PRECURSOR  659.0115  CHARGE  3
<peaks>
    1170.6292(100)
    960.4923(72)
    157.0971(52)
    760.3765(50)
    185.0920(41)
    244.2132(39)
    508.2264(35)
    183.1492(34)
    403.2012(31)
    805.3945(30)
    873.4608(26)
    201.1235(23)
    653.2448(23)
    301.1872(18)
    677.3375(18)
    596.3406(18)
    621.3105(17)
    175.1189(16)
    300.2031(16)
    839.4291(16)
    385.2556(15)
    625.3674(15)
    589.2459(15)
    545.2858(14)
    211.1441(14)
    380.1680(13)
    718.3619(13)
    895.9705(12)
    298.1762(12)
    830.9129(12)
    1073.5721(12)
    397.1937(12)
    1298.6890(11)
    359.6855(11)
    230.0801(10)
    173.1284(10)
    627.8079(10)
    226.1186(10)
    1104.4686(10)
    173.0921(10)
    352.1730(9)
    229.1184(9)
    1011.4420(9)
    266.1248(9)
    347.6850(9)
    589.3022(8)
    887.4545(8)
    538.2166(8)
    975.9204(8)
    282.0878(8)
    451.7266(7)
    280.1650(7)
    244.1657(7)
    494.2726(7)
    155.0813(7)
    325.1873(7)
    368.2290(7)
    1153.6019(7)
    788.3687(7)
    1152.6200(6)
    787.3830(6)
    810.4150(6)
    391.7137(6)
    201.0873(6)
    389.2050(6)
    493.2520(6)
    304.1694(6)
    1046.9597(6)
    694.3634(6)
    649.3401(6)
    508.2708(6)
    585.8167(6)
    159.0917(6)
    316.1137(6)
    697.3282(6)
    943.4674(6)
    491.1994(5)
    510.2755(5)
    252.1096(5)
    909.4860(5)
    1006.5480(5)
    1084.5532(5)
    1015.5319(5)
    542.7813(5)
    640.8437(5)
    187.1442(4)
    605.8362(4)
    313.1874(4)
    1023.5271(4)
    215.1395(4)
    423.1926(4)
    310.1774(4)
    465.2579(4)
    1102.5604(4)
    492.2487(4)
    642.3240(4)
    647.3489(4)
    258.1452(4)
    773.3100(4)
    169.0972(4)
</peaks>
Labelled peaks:
157.0971: a2
173.1284: internal LS-CO
175.1189: y1
183.1492: internal PI-CO
185.0920: b2
187.1442: internal LT-CO
201.1235: internal LS
211.1441: internal PI
215.1395: internal LT
226.1186: internal QP
252.1096: internal NH
266.1248: internal HQ
280.1650: b3-H2O
298.1762: b3
368.2290: y3-NH3
380.1680: internal NHQ
385.2556: y3
403.2012: b8++
451.7266: b9++
508.2708: b10++
542.7813: b11-H2O++
545.2858: y4
585.8167: y10++
640.8437: y11-H2O++
649.3401: a7
677.3375: b7
760.3765: y6
787.3830: b8-H2O
788.3687: b8-NH3
805.3945: b8
830.9129: y15-NH3++
839.4291: y15++
873.4608: y7
887.4545: y16-NH3++
895.9705: y16++
943.4674: y8-NH3
960.4923: y8
1015.5319: b10
1073.5721: y9
1084.5532: b11-H2O
1102.5604: b11
1152.6200: y10-H2O
1153.6019: y10-NH3
1170.6292: y10
1298.6890: y11
Putative IDs:
1. SPIGANHQPLSLTNC(cam)PLR (99%)
Mods: carbamidomethylation on C15
Precursor mass error: +1.1 ppm
Backbone bonds with an ion: 11 of 17
Protein match: Elongator complex protein 2 (EHI_111020, C4M5I3)
Taxon: Entamoeba histolytica
Observed mass: 1974.013 Da
Apparently also in the isolation window: YPIEHGIVNNWDDM(ox)EK/3 at m/z 659.30, with y3 423.1926, y4 538.2166, y5 653.2448, b6 697.3282, b7 810.4150, b8 909.4860, b9 1023.5271

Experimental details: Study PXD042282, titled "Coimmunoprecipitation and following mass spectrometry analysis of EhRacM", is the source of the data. organism=Entamoeba histolytica HM-1:IMSS. Conditions of this sample: strain: HM-1:IMSS; material: trophozoites; genotype: empty vector (pEhEx-HA mock); treatment: DSP crosslinking; medium: BIS medium; extract: anti-HA co-immunoprecipitation eluate. Protein cleavage by trypsin. Source instrument: Orbitrap Fusion Lumos.